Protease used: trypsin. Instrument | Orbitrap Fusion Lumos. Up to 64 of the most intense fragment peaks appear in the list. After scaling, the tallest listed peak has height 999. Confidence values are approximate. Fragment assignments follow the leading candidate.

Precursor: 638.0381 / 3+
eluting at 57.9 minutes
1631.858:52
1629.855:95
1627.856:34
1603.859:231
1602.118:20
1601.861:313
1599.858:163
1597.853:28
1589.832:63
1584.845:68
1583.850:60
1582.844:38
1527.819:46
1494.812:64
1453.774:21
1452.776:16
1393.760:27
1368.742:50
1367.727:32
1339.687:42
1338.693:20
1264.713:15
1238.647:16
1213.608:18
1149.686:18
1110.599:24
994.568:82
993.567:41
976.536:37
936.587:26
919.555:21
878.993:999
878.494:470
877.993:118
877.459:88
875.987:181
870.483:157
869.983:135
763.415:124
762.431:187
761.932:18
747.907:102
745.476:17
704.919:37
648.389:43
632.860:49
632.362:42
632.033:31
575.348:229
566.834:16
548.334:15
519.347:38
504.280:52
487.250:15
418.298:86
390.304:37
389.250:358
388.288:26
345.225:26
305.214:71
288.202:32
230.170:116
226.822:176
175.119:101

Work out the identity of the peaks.
m/z 175.119: y1 +R
m/z 288.202: y2 +L
m/z 389.250: y3 +T
m/z 504.280: y4 +D
m/z 936.587: y5 +K(+304.21)
m/z 1149.686: y7 +NV
m/z 575.348: y7²⁺
m/z 1264.713: y8 +D
m/z 632.860: y8²⁺
m/z 1393.760: y9 +E
m/z 1494.812: y10 +T
m/z 747.907: y10²⁺
m/z 418.298: b1 +(+304.21)-L
m/z 519.347: b2 +T
m/z 648.389: b3 +E
m/z 763.415: b4 +D
m/z 877.459: b5 +N
m/z 976.536: b6 +V
m/z 704.919: b7²⁺ +K(+304.21)
m/z 762.431: b8²⁺ +D
m/z 487.250: y4-NH3
m/z 919.555: y5-NH3
m/z 566.834: y7-NH3²⁺
m/z 390.304: a1
m/z 632.033: parent-H2O³⁺
m/z 632.362: parent-NH3³⁺
m/z 305.214: tag ion

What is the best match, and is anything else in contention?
{"(+304.21)-LTEDNVK(+304.21)DTLR": "99%"}

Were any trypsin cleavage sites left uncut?
1 found, after K7.

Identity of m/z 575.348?
At m/z 575.348 the ion is y7²⁺, which denotes the last 7 residues (NVKDTLR), charge 2+.

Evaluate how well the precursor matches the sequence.
We calculate m/z 638.0380, so the error is +0.1 ppm.